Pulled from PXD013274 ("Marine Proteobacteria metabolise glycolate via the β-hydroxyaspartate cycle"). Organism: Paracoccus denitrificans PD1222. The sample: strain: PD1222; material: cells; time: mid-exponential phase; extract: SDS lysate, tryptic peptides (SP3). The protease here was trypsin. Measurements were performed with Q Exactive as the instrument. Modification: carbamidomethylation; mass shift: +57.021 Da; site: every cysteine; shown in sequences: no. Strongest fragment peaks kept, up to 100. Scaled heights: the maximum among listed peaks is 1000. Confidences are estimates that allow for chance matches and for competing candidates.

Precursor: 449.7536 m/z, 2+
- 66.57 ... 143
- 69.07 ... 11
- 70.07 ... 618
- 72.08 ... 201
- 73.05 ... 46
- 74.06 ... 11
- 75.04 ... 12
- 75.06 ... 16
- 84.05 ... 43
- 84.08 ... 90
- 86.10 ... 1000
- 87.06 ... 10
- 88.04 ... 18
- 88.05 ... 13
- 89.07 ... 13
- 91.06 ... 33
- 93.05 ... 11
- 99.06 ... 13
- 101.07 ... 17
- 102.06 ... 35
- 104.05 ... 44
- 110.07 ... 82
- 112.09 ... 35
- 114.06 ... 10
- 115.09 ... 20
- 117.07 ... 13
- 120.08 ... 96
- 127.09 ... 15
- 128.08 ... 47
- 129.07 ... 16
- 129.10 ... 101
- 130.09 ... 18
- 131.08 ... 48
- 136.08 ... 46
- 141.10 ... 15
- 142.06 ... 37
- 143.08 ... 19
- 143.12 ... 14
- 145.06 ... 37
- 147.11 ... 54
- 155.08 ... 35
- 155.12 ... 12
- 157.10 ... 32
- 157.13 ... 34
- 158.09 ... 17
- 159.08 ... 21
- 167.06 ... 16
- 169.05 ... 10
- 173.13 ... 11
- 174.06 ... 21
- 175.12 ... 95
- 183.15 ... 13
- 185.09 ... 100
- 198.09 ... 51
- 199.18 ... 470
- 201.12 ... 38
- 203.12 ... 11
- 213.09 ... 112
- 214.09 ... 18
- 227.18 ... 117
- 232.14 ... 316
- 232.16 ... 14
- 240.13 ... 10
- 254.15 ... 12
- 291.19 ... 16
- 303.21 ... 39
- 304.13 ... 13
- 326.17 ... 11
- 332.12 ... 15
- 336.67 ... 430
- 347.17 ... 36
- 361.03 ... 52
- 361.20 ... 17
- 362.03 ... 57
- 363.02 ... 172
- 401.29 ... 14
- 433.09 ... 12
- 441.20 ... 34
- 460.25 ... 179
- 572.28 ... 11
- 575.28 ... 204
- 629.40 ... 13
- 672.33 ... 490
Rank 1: ILPDLDGR (99%)
PTMs: none
Monoisotopic mass: 897.4920 Da
Precursor mass error: +0.7 ppm
Matched intensity: 66%
Cleavages seen: 6 of 7
Protein match: Release factor glutamine methyltransferase (prmC, A1B0G2)
Residues: 258-265
Organism: Paracoccus denitrificans
Precursor neutral mass: 897.493 Da
Residues the ladder does not order: none
Fragment ions:
mz,ion
175.12,y1 +R
232.14,y2 +G
347.17,y3 +D
460.25,y4 +L
575.28,y5 +D
672.33,y6 +P
336.67,y6^2
227.18,b2 +IL
158.09,y1-17
199.18,a2
185.09,internal-PD-28
213.09,internal-PD
326.17,internal-LPD
441.20,internal-PDLD
70.07,imm(P)
86.10,imm(L/I)
88.04,imm(D)
112.09,imm(R-17)